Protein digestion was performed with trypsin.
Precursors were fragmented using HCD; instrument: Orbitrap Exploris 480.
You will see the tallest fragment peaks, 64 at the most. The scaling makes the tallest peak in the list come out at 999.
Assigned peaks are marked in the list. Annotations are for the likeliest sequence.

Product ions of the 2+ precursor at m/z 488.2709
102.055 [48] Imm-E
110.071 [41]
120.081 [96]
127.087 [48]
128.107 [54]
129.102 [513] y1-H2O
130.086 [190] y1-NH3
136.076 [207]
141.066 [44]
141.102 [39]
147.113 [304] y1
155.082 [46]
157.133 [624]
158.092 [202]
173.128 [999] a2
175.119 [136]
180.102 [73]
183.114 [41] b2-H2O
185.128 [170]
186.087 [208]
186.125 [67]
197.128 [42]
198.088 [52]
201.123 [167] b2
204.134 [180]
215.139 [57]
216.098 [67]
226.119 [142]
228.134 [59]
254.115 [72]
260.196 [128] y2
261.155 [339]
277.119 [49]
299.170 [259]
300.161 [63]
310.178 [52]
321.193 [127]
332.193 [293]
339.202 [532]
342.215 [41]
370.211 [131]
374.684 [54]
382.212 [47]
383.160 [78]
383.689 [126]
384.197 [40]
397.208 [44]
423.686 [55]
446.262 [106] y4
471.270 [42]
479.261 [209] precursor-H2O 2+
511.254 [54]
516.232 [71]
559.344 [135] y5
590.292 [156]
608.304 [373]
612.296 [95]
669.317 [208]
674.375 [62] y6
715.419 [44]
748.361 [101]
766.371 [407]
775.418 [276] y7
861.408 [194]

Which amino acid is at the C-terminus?
Lysine, symbol K.

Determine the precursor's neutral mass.
The value is 974.527 Da, the product of (m/z − 1.00728) and 2.

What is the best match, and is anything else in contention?
TVTDIGELK (99%)

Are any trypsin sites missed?
Zero.